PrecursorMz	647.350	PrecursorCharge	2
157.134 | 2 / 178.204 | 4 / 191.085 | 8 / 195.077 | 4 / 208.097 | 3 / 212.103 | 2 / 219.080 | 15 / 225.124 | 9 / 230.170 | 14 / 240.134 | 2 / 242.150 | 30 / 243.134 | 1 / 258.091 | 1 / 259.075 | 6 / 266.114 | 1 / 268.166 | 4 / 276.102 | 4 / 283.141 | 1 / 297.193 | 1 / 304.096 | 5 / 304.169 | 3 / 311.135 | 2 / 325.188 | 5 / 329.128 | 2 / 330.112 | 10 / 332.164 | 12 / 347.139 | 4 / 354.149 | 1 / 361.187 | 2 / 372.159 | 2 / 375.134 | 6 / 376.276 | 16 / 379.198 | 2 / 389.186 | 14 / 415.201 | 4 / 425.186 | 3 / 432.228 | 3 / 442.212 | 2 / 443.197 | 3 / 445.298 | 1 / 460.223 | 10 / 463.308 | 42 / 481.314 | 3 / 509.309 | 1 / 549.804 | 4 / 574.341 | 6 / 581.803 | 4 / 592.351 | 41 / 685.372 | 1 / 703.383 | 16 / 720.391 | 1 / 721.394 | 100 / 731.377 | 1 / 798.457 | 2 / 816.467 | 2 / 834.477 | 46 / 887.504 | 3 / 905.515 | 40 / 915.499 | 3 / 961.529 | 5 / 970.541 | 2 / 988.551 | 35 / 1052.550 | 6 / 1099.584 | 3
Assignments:
- 191.085: internal-M[+15.9949]A-CO
- 219.080: internal-M[+15.9949]A
- 225.124: b2-NH3
- 230.170: whole tag
- 242.150: b2
- 243.134: internal-IE
- 276.102: internal-QM[+15.9949]
- 325.188: b3-CH4SO
- 332.164: internal-M[+15.9949]AI
- 347.139: internal-QM[+15.9949]A
- 361.187: a3
- 372.159: b3-NH3
- 376.276: y1
- 389.186: b3
- 432.228: a4
- 442.212: b4-H2O
- 443.197: b4-NH3
- 445.298: y2-H2O
- 460.223: b4
- 463.308: y2
- 509.309: b5-CH4SO
- 574.341: y3-H2O
- 581.803: y8-H2O++
- 592.351: y3
- 703.383: y4-H2O
- 721.394: y4
- 816.467: y5-H2O
- 834.477: y5
- 887.504: y6-H2O
- 905.515: y6
- 988.551: y7-CH4SO
- 1052.550: y7
Proposed peptides:
- LQM[+15.9949]AIEESK[+229.1629] - 0.99
Calculated monoisotopic mass: 1292.6849 Da | Share of listed intensity explained: 84% | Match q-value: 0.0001 | Protein match: Epsin-1 (Epn1, Q80VP1) | Residues the ladder does not order: L1-Q2

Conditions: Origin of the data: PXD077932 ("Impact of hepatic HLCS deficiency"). The specimen is from Mus musculus. Sample conditions: run type: fraction series; material: liver; genotype: Hlcs floxed; time: 24 h fasted; tmt mix: eGFP-injected control and iCre-injected Hlcs liver knockout; fraction: 5. Proteins were digested with trypsin. Fragmentation by HCD; spectra measured on Orbitrap Fusion Lumos.